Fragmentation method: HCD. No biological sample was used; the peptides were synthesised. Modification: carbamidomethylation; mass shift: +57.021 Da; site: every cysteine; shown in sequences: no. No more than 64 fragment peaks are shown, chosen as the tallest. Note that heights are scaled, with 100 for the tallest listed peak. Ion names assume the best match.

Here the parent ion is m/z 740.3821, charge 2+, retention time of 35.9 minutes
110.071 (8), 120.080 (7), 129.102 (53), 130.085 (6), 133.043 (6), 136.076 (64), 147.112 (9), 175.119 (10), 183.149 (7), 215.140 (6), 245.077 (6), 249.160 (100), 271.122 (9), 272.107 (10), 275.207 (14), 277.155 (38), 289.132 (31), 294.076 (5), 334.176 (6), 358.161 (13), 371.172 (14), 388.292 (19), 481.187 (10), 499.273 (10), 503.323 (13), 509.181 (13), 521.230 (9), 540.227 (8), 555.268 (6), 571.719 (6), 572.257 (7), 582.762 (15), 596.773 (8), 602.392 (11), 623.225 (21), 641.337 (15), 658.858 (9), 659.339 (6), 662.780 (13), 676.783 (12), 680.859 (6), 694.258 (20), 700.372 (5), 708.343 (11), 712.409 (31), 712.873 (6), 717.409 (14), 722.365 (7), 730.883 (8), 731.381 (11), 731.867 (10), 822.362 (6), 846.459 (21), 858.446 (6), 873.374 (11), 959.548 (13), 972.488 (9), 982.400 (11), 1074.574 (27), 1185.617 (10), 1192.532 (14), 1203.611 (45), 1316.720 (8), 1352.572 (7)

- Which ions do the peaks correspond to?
  147.112 [y1 +K], 275.207 [y2 +K], 388.292 [y3 +L], 503.323 [y4 +D], 602.392 [y5 +V], 717.409 [y6 +D], 846.459 [y7 +E], 959.548 [y8 +L], 1074.574 [y9 +D], 1203.611 [y10 +E], 1316.720 [y11 +L], 658.858 [y11(2+)], 277.155 [b2 +YL], 521.230 [b4 +ED], 129.102 [y1-H2O], 130.085 [y1-NH3], 1185.617 [y10-H2O], 249.160 [a2], 731.381 [precursor-H2O(2+)], 731.867 [precursor-NH3(2+)], 245.077 [internal ED], 358.161 [internal LED], 136.076 [immonium Y]

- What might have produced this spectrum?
  1. YLEDLEDVDLKK (near certain)

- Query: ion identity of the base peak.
  The ion a2 accounts for m/z 249.160: the first 2 residues (YL), charge 1+, minus CO.

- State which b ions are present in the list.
  b2 and b4.

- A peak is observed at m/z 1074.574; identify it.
  m/z 1074.574 = y9; the last 9 residues (DLEDVDLKK), charge 1+.